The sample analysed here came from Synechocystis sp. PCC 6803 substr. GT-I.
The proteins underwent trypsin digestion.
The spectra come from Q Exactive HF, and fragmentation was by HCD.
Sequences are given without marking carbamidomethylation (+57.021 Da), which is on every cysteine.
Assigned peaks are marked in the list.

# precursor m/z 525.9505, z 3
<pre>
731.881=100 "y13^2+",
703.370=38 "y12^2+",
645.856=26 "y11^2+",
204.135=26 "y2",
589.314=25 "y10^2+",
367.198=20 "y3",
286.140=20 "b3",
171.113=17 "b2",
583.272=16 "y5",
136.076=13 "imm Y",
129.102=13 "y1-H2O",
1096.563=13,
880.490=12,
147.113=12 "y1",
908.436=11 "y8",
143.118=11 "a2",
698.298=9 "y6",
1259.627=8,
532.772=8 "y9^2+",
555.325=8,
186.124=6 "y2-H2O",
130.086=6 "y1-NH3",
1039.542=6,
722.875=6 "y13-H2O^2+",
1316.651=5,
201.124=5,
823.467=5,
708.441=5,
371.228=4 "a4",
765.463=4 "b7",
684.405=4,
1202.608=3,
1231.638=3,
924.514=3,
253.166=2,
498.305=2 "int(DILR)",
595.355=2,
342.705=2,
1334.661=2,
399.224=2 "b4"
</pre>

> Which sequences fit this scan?
1) LGDILRPLN[+0.9840]SEYGK | high

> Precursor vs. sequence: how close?
The error is -0.5 ppm, given a calculated m/z of 525.9508.

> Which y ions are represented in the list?
y1, y2, y3, y5, y6, y8, y9, y10, y11, y12 and y13.